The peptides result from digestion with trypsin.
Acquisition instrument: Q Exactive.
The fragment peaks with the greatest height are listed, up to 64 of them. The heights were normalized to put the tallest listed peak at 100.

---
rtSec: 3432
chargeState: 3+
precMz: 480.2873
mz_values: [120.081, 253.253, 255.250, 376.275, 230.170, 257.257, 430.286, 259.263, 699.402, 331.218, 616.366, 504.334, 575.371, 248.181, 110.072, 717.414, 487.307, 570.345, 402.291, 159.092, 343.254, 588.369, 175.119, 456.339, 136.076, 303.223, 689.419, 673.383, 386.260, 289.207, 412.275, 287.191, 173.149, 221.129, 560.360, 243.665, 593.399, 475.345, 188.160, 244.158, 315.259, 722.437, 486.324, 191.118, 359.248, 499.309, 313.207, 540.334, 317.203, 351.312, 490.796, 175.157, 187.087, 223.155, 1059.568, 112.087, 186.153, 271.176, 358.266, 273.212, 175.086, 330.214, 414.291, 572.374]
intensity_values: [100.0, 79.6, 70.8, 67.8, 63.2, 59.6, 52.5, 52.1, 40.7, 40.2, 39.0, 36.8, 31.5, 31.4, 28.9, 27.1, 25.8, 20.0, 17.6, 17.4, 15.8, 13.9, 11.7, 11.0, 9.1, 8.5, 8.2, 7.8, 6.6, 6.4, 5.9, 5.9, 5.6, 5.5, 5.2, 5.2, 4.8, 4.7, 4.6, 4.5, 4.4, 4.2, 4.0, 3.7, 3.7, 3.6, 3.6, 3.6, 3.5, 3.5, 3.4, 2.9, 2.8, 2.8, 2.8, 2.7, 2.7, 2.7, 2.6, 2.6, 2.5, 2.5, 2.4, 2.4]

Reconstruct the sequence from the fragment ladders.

The neutral mass of the precursor (m/z 480.2873, 3+) is 1437.840 Da.

y series, C-terminal residue first, counted from water plus a proton (19.018):
y1 376.275: +357.257 = K(+229.16)
y2 504.334: +128.059 = Q
y3 575.371: +71.037 = A
y4 722.437: +147.066 = F
MH+ exceeds the last y ion by 716.41, corresponding to an unassigned stretch

Here is the b series, read from the N-terminus and starting from a proton (1.007):
b1 331.218: +330.211 = T with the terminal +229.16
b2 430.286: +99.068 = V
b3 616.366: +186.080 = W
b4 717.414: +101.048 = T

So the match is [TMT6plex]-TVWTFAQK[TMT6plex], and its mass works out to 1437.839 Da.

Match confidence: very high
Peaks accounted for:
* 120.081 = F immonium
* 159.092 = W immonium
* 230.170 = tag ion
* 244.158 = y(2)-NH3 2+
* 303.223 = a(1)
* 331.218 = b(1)
* 358.266 = y(1)-H2O
* 359.248 = y(1)-NH3
* 376.275 = y(1)
* 402.291 = a(2)
* 412.275 = b(2)-H2O
* 430.286 = b(2)
* 486.324 = y(2)-H2O
* 487.307 = y(2)-NH3
* 504.334 = y(2)
* 575.371 = y(3)
* 588.369 = a(3)
* 616.366 = b(3)
* 689.419 = a(4)
* 699.402 = b(4)-H2O
* 717.414 = b(4)
* 722.437 = y(4)